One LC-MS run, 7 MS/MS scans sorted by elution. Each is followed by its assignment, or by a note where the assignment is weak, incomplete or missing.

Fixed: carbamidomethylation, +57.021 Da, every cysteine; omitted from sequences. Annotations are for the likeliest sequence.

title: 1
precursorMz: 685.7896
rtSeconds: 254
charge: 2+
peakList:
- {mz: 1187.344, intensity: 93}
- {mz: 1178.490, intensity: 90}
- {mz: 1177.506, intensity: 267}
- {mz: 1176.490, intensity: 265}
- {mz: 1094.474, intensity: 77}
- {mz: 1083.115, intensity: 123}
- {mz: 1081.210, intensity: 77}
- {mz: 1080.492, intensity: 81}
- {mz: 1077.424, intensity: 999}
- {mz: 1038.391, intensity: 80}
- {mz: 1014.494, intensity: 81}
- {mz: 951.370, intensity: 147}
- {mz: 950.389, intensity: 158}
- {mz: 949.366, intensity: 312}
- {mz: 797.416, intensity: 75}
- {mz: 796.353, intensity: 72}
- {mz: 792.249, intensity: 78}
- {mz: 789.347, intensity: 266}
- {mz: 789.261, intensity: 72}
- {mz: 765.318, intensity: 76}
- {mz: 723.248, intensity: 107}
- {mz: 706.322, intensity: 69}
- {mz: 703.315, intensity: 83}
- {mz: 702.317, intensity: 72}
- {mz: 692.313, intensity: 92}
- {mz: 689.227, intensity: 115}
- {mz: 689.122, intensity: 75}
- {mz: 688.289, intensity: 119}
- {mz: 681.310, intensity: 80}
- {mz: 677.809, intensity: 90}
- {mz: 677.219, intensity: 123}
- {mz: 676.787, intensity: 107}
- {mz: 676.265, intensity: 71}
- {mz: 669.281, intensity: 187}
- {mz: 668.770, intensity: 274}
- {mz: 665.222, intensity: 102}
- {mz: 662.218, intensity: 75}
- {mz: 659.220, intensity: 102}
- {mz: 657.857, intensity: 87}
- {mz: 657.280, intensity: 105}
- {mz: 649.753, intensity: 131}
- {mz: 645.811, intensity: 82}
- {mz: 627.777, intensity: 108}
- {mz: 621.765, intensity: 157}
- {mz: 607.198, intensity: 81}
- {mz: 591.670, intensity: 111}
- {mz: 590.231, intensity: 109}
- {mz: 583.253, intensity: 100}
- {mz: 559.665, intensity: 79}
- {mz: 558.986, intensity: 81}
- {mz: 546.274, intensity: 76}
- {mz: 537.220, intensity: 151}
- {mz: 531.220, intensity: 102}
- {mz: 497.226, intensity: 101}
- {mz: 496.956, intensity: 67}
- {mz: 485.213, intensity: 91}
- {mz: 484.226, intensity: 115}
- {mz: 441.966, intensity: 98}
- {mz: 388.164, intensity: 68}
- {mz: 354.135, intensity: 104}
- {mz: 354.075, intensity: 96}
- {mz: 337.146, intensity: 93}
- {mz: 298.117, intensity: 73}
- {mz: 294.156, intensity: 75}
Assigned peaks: 702.317 -> y5 | 789.347 -> y6 | 949.366 -> y7 | 1077.424 -> y8 | 1176.490 -> y9 | 657.280 -> y10^2 | 294.156 -> b3 | 669.281 -> b6 | 484.226 -> y3-NH3 | 765.318 -> b7-H2O | 1178.490 -> b10-H2O | 590.231 -> b10-NH3^2 | 676.787 -> prec-H2O^2 | 388.164 -> int VQC
Best match: GHVQCSNSYYR [very strong]
Monoisotopic mass: 1369.5833 Da
Backbone bonds with an ion: 6 of 10

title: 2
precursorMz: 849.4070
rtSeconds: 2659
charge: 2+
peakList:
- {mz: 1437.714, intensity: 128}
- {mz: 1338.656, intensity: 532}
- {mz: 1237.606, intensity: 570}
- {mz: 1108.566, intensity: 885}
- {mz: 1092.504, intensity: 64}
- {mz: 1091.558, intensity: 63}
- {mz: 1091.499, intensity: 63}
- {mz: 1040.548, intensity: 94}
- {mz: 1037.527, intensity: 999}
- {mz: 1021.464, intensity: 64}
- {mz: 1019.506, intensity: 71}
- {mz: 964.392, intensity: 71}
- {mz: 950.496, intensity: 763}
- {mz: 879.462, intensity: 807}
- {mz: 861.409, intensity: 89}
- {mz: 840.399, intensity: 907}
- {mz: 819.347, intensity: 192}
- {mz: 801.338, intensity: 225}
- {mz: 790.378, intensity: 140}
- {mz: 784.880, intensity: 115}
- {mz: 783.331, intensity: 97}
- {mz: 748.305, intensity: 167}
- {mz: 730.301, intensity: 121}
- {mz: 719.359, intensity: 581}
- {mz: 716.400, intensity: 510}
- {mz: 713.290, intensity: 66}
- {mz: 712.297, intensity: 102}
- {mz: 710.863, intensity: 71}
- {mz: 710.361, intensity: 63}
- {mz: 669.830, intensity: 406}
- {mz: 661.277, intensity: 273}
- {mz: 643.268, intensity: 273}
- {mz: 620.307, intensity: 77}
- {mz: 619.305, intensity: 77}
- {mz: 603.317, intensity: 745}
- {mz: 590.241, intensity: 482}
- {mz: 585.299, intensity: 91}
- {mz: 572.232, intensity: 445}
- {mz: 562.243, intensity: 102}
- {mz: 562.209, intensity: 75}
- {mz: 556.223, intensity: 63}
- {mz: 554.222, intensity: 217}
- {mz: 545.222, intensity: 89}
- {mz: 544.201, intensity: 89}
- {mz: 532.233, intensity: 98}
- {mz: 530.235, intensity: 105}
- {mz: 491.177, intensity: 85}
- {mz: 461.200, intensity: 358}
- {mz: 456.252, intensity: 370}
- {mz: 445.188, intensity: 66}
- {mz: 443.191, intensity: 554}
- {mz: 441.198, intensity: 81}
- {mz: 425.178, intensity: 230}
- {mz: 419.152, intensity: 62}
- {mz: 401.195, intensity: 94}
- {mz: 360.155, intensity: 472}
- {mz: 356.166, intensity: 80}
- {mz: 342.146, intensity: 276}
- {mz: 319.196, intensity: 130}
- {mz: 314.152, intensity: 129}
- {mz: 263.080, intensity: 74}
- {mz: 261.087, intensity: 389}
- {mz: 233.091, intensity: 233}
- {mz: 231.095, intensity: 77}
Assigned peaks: 319.196 -> y3 | 456.252 -> y4 | 603.317 -> y5 | 716.400 -> y6 | 879.462 -> y7 | 950.496 -> y8 | 1037.527 -> y9 | 1108.566 -> y10 | 1237.606 -> y11 | 619.305 -> y11^2 | 1338.656 -> y12 | 669.830 -> y12^2 | 1437.714 -> y13 | 719.359 -> y13^2 | 784.880 -> y14^2 | 261.087 -> b2 | 360.155 -> b3 | 461.200 -> b4 | 590.241 -> b5 | 661.277 -> b6 | 748.305 -> b7 | 819.347 -> b8 | 710.361 -> y13-H2O^2 | 342.146 -> b3-H2O | 443.191 -> b4-H2O | 572.232 -> b5-H2O | 643.268 -> b6-H2O | 730.301 -> b7-H2O | 801.338 -> b8-H2O | 964.392 -> b9-H2O | 233.091 -> a2 | 562.243 -> a5 | 840.399 -> prec-H2O^2 | 231.095 -> int TE | 356.166 -> int FHA | 401.195 -> int VTEA | 710.863 -> y13-H2O^2 M+1
Best match: EMVTEASAYLFHATK [very strong]
Monoisotopic mass: 1696.8131 Da
Backbone bonds with an ion: 12 of 14

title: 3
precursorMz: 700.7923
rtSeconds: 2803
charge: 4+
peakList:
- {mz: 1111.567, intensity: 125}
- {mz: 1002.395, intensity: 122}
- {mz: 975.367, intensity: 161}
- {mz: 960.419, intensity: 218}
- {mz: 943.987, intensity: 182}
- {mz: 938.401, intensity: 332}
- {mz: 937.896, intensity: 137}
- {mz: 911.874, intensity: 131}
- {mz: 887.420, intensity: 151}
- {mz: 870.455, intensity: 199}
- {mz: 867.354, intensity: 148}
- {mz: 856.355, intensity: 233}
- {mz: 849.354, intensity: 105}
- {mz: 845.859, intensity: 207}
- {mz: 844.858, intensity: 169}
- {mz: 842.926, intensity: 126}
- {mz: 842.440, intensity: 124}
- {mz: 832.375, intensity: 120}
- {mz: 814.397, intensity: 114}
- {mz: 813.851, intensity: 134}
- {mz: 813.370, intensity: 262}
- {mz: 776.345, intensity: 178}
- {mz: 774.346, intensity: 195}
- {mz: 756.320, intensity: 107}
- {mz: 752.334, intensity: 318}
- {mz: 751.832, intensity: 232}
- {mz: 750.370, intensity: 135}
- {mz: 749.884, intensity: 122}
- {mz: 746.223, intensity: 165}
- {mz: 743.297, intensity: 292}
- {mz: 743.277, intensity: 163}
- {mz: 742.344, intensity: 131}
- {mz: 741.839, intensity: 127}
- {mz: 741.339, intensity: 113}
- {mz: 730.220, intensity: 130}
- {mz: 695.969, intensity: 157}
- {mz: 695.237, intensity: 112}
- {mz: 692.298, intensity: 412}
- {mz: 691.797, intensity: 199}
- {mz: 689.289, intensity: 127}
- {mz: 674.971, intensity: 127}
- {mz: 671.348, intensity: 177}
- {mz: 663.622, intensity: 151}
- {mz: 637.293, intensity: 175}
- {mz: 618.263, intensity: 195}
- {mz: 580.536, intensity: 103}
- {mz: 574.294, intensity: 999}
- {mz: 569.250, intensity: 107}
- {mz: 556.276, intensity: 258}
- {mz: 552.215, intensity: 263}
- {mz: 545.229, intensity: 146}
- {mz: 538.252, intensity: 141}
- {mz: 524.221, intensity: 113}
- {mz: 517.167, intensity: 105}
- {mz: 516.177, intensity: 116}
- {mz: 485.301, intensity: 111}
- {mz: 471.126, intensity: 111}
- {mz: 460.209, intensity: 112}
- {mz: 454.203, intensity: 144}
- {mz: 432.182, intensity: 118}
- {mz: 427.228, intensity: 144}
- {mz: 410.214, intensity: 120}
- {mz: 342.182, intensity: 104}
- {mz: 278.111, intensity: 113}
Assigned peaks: 637.293 -> y6 | 774.346 -> y7 | 887.420 -> y8 | 538.252 -> y10^2 | 618.263 -> y11^2 | 691.797 -> y12^2 | 741.339 -> y13^2 | 856.355 -> y15^2 | 427.228 -> b5 | 574.294 -> b6 | 671.348 -> b7 | 960.419 -> b9 | 545.229 -> b10^2 | 911.874 -> y16-H2O^2 | 556.276 -> b6-H2O | 813.370 -> b8-H2O | 746.223 -> int PCEEDD | 741.839 -> y13^2 M+1 | 742.344 -> y13^2 M+2
Best match: GGSKPFPCEEDDVFCGMLHCSGVSK [strong]
Monoisotopic mass: 2799.1761 Da
Backbone bonds with an ion: 12 of 24

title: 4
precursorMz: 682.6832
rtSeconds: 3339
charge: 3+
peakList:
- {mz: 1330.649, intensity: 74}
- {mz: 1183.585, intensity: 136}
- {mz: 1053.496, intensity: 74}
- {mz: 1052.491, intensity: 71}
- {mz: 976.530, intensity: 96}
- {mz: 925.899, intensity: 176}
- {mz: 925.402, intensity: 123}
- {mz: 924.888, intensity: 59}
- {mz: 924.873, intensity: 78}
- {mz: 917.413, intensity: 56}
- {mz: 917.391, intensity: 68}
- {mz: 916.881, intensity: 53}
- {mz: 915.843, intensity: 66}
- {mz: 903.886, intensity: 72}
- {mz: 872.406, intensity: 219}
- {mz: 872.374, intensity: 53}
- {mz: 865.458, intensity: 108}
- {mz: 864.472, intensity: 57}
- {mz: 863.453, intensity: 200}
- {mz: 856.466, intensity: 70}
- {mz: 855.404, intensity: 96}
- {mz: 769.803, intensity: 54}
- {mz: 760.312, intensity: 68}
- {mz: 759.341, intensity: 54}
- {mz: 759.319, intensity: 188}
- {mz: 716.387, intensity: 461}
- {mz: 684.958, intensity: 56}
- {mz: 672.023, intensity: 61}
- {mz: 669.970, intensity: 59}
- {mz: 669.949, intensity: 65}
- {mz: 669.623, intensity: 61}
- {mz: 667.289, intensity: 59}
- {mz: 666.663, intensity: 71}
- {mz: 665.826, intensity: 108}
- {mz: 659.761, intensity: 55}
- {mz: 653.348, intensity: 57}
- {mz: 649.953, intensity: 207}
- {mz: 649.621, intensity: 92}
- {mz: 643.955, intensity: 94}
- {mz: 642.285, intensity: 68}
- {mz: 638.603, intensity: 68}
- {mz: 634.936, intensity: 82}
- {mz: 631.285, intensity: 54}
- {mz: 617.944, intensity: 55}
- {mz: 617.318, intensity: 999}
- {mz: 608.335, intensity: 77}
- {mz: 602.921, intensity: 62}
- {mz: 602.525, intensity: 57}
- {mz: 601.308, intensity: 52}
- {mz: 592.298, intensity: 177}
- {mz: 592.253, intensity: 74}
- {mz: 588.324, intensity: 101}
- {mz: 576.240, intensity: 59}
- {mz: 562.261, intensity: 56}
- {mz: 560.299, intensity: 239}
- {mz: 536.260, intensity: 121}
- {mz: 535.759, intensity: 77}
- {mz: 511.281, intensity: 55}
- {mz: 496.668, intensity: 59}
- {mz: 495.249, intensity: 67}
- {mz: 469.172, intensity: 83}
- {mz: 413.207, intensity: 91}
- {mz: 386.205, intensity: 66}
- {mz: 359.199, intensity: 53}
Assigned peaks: 560.299 -> y6 | 617.318 -> y7 | 716.387 -> y8 | 863.453 -> y9 | 976.530 -> y10 | 759.319 -> b6 | 872.406 -> b7 | 535.759 -> b9^2 | 1183.585 -> b10 | 592.298 -> b10^2 | 1330.649 -> b11 | 665.826 -> b11^2 | 1052.491 -> b9-H2O | 1053.496 -> b9-H2O M+1
Best match: TYLDHEIPTLFVGPTGTGK [strong]
Monoisotopic mass: 2045.0470 Da
Backbone bonds with an ion: 7 of 18

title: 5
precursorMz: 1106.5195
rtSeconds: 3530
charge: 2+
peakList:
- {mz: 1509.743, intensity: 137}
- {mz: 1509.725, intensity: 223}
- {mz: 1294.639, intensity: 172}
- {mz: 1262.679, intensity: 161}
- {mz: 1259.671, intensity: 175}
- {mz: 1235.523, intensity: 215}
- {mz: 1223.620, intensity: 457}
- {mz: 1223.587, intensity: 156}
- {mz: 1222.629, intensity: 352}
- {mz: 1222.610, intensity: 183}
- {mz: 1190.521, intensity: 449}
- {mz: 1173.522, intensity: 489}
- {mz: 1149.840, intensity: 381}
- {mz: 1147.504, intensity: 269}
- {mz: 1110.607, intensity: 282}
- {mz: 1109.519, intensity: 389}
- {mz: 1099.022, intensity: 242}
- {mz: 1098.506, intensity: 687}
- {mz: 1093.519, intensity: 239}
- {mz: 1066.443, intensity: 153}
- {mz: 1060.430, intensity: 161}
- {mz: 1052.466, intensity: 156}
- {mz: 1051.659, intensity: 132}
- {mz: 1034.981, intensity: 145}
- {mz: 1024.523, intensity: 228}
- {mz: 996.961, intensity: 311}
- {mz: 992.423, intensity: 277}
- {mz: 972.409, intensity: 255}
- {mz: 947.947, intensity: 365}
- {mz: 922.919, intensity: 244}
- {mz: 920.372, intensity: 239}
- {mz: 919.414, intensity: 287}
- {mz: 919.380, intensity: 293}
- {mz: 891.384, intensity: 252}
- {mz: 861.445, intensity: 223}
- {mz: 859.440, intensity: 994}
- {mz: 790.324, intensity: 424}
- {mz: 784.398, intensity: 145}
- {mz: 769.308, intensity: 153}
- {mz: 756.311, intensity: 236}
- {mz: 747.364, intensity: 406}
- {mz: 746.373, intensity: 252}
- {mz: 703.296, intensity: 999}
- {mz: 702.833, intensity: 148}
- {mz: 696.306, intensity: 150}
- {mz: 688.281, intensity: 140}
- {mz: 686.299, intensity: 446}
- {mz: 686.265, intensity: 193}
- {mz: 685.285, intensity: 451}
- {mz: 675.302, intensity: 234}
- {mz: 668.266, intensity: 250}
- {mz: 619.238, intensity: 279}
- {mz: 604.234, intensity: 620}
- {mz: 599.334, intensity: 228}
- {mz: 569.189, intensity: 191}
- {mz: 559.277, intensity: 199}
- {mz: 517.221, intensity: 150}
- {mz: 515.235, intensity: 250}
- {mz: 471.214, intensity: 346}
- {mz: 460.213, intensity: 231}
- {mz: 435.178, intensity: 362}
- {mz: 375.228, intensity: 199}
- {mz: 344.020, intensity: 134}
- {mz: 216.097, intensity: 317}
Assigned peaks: 375.228 -> y3 | 746.373 -> y6 | 859.440 -> y7 | 1222.629 -> y10 | 1509.743 -> y13 | 604.234 -> b6 | 703.296 -> b7 | 919.380 -> b9 | 1190.521 -> b12 | 685.285 -> b7-H2O | 972.409 -> b10-H2O | 1060.430 -> b11-NH3 | 1173.522 -> b12-NH3 | 891.384 -> a9
Best match: AAMENSVSEASLYLQDQLDK [strong]
Monoisotopic mass: 2211.0365 Da
Backbone bonds with an ion: 8 of 19

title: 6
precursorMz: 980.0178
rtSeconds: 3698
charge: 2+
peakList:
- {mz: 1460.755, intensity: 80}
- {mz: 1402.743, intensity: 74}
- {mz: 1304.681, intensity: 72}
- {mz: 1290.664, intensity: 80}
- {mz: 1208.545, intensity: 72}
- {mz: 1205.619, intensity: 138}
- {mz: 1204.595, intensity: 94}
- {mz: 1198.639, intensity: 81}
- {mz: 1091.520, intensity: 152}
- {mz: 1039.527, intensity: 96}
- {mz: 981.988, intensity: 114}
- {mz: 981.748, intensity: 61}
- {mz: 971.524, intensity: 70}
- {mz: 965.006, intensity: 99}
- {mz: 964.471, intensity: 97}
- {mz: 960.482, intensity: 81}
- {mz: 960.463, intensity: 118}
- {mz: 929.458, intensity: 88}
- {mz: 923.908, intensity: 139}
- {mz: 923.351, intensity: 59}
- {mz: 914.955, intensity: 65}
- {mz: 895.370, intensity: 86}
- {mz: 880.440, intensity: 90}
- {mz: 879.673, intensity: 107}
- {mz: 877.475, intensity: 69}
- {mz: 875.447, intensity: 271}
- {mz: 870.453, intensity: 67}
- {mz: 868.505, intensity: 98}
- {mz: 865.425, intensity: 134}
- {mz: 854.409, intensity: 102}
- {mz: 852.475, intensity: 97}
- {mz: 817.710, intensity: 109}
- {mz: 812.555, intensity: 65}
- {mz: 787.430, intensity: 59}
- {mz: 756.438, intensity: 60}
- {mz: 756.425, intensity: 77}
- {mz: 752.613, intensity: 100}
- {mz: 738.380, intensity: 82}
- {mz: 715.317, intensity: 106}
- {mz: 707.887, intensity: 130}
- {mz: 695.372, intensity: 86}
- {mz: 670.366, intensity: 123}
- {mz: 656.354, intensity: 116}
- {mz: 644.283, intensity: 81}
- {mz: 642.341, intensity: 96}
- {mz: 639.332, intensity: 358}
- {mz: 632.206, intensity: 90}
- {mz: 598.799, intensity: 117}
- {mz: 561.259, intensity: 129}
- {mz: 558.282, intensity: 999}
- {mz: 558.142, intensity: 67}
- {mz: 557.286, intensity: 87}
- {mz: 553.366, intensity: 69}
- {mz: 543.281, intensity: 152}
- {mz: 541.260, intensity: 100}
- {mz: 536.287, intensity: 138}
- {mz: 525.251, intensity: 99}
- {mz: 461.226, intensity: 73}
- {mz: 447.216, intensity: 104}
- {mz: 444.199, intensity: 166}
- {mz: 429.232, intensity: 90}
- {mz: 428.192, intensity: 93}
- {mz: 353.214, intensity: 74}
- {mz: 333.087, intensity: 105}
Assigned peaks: 1204.595 -> y10 | 429.232 -> b4 | 543.281 -> b5 | 656.354 -> b6 | 639.332 -> b6-NH3 | 971.524 -> prec-NH3^2
Best match: TDVINLVM[+15.9949]AKLSLCTHK [moderate]

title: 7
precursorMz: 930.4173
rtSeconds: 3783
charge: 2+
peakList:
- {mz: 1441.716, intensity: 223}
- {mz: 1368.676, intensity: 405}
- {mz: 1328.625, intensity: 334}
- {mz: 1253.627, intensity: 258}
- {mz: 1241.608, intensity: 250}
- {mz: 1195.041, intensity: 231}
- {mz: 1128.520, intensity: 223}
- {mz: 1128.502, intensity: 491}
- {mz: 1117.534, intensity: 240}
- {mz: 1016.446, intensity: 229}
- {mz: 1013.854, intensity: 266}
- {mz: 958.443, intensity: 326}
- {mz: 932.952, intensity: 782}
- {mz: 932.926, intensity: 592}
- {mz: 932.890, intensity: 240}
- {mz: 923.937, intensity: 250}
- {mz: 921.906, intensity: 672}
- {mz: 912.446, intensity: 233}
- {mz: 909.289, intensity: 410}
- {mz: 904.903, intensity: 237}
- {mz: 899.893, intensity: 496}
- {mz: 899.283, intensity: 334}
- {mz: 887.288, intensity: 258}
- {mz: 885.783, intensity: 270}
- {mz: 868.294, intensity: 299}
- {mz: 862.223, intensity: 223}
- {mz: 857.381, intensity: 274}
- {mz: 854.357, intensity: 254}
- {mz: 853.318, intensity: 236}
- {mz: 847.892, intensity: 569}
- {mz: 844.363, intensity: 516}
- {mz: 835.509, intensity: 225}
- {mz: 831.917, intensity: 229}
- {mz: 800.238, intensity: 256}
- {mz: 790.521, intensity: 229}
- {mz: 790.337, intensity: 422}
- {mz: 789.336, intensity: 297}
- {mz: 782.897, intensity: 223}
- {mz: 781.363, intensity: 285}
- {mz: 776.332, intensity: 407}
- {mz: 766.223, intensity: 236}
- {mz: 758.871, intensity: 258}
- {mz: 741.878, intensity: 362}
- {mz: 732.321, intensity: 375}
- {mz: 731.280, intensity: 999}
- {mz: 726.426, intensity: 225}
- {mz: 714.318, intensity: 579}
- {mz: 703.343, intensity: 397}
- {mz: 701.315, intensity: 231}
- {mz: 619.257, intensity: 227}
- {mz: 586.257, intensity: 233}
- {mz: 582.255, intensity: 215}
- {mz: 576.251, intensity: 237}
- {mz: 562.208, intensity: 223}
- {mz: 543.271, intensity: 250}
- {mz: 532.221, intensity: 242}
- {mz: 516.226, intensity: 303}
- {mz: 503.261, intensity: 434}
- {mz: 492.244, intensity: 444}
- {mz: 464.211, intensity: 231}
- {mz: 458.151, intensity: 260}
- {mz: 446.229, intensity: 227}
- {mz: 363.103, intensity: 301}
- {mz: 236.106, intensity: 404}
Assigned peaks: 731.280 -> y5 | 844.363 -> y6 | 1128.520 -> y9 | 1241.608 -> y10 | 1328.625 -> y11 | 532.221 -> b5 | 619.257 -> b6 | 732.321 -> b7 | 714.318 -> b7-H2O | 921.906 -> prec-NH3^2
Best match: ACTAQSLGNLLDMM[+15.9949]YR [weak]; or ACTAQSLGNLLDM[+15.9949]MYR [very weak]
The fragments leave the site open.

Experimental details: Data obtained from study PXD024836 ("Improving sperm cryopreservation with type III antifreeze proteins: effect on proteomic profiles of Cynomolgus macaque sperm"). Proteins were proteolysed with trypsin. Which instrument? timsTOF Pro.